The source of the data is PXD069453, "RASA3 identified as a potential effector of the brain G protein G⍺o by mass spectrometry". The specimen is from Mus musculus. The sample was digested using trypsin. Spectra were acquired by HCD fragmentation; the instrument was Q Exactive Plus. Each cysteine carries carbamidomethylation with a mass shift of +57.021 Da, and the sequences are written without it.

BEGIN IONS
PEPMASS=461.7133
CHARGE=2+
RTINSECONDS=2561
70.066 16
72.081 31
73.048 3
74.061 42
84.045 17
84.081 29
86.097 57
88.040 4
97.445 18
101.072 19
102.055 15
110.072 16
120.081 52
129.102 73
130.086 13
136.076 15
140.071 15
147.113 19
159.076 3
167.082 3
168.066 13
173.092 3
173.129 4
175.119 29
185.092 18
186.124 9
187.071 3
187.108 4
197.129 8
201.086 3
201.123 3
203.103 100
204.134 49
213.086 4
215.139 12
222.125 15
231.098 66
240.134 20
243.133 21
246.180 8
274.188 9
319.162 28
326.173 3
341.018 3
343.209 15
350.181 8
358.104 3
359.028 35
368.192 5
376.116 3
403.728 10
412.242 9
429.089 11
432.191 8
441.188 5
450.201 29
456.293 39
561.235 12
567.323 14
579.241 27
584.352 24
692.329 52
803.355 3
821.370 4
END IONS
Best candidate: TEIEMDGK
Assignment confidence: near certain
PTMs: none
Elemental formula: C37H63N9O16S
Calculated mass: 921.4113 Da
Mass error: +0.8 ppm
Intensity explained: 58%
Bond coverage: 7 of 7
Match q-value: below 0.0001
Observed mass: 921.412 Da
Peak identities:
| m/z | ion |
|---|---|
| 74.061 | a1 |
| 84.045 | E-H2O immonium |
| 84.081 | K-NH3 immonium |
| 86.097 | L/I immonium |
| 88.040 | D immonium |
| 102.055 | E immonium |
| 129.102 | y1-H2O |
| 130.086 | y1-NH3 |
| 147.113 | y1 |
| 186.124 | y2-H2O |
| 187.108 | y2-NH3 |
| 203.103 | a2 |
| 204.134 | y2 |
| 213.086 | b2-H2O |
| 215.139 | int(EI-CO) |
| 231.098 | b2 |
| 243.133 | int(EI) |
| 319.162 | y3 |
| 326.173 | b3-H2O |
| 358.104 | int(EMD-H2O) |
| 376.116 | int(EMD) |
| 432.191 | y4-H2O |
| 450.201 | y4 |
| 561.235 | y5-H2O |
| 579.241 | y5 |
| 692.329 | y6 |
| 803.355 | y7-H2O |
| 821.370 | y7 |